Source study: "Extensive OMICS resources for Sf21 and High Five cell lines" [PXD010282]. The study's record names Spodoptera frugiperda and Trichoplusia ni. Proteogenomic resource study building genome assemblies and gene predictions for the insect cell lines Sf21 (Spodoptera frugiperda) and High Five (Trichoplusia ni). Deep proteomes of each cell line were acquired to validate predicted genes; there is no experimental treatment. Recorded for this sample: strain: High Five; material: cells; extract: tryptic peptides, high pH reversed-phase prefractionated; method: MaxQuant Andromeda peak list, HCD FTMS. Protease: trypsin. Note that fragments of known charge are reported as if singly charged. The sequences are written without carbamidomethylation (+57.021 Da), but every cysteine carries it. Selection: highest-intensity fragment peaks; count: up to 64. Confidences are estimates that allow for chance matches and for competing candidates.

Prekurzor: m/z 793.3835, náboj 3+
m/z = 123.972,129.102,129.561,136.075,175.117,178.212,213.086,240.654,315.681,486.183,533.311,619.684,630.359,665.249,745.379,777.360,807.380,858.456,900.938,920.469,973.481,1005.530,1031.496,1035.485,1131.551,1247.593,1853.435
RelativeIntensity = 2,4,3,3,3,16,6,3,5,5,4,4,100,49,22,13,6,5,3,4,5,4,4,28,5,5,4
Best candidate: IKTEYGDIDPDTGDIDPSTAVR - 90%
Molecular formula: C101H160N26O40
Calculated mass: 2377.1285 Da
Matched intensity: 68%
Backbone bonds with an ion: 10 of 21
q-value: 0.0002
Precursor neutral mass: 2377.129 Da
Fragment annotation: {"Y immonium": 136.075, "y1+": 175.117, "internal DP": 213.086, "y6++": 315.681, "y5+": 533.311, "y6+": 630.359, "y7+": 745.379, "y15-H2O++": 777.360, "b7+": 807.380, "y8+": 858.456, "b8+": 920.469, "y9+": 973.481, "b9+": 1035.485, "y11+": 1131.551, "b11+": 1247.593}